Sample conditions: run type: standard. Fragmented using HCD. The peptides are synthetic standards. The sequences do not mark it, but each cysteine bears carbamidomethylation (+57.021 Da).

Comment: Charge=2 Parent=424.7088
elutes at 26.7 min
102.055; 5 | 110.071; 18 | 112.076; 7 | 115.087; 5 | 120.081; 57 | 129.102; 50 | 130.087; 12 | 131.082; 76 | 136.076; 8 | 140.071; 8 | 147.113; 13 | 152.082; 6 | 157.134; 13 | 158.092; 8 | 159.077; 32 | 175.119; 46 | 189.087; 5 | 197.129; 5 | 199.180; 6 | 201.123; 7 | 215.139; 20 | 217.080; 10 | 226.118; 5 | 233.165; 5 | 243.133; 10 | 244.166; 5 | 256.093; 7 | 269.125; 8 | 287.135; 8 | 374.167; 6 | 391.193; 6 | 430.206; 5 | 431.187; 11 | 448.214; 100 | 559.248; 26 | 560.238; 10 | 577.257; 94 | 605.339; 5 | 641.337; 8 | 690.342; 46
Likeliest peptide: SALEGSER, probability 0.99
Mods: none; Theoretical neutral mass: 847.4036 Da; Error: -0.6 ppm; Intensity explained: 66%; Precursor neutral mass: 847.403 Da
Identified fragments: y1 175.119 | y3 391.193 | y4 448.214 | y5 577.257 | y6 690.342 | b2 159.077 | y1-NH3 158.092 | y2-NH3 287.135 | y3-NH3 374.167 | y4-H2O 430.206 | y4-NH3 431.187 | y5-H2O 559.248 | a2 131.082 | a3 244.166 | int(SE-CO) 189.087 | int(LE-CO) 215.139 | int(SE) 217.080 | int(LE) 243.133 | imm. E 102.055